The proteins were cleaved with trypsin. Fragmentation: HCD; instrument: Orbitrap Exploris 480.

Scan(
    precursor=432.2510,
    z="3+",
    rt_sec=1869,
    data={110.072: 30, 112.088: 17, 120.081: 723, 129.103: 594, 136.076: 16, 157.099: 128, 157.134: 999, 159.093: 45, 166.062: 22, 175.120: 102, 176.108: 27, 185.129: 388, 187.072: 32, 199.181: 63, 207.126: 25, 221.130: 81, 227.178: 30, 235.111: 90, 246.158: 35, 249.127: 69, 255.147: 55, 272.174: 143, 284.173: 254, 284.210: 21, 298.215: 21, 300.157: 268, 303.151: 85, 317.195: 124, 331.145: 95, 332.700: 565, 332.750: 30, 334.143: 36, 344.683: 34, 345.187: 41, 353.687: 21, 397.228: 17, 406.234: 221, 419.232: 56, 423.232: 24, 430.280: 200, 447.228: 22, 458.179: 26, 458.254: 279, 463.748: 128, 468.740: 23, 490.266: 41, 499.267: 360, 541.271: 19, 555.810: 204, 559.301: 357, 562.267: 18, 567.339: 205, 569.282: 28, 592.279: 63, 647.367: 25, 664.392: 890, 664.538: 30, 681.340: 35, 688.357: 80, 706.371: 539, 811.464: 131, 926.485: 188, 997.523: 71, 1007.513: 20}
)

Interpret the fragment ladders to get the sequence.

A neutral mass of 1293.731 Da follows from the precursor at m/z 432.2510 with charge 3+.

y ions: C-terminus first, starting mass water plus a proton (19.018):
y1 175.120: +156.102 = R
y2 246.158: +71.038 = A
y3 317.195: +71.037 = A
y4 430.280: +113.085 = L/I
y5 567.339: +137.059 = H
y6 664.392: +97.053 = P
y7 811.464: +147.072 = F
y8 926.485: +115.021 = D
y9 997.523: +71.038 = A
Last y -> MH+ (whole peptide): 297.22 = a gap, left open

Start at 1.007 (a proton) and follow the b series from the N-terminus:
b2 185.129: +184.122 = a gap that could be A + L/I
b3 298.215: +113.086 = L/I

Together the steps give <gap 184.122>LADFPHLAAR, with each open stretch written as its mass. Each L may be isoleucine.

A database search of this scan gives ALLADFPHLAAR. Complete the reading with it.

184.122: AL, 184.121 by calculation
Whole peptide: calculated 1293.719 Da, measured 1293.731.

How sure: high
Peak identities:
- y1, 175.120
- y2, 246.158
- y3, 317.195
- y4, 430.280
- y5, 567.339
- y5(2+), 284.173
- y6, 664.392
- y6(2+), 332.700
- y7, 811.464
- y7(2+), 406.234
- y8, 926.485
- y8(2+), 463.748
- y9, 997.523
- y9(2+), 499.267
- y10(2+), 555.810
- b2, 185.129
- b3, 298.215
- y6-NH3, 647.367
- y9-H2O(2+), 490.266
- a2, 157.134
- internal-AD, 187.072
- internal-LL-CO, 199.181
- internal-LL, 227.178
- internal-LAD, 300.157
- internal-ADF, 334.143
- internal-LADF, 447.228
- imm. H, 110.072
- imm. R-NH3, 112.088
- imm. F, 120.081